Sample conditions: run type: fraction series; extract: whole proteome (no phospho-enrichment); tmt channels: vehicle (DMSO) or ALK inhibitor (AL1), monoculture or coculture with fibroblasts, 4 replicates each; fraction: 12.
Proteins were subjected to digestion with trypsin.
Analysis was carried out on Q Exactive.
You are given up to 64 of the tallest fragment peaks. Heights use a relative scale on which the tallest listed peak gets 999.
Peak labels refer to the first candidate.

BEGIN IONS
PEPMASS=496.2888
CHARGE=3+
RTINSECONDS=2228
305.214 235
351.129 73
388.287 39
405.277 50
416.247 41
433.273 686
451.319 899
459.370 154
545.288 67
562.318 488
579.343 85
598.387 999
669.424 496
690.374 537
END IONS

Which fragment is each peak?
- tag ion, 305.214
- a1, 405.277
- b1, 433.273
- y1, 451.319
- b2-NH3, 545.288
- b2, 562.318
- y2, 598.387
- y3, 669.424
- b3, 690.374

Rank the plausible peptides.
1. [TMTpro]-QEQQAFK[TMTpro] (prob. 0.99)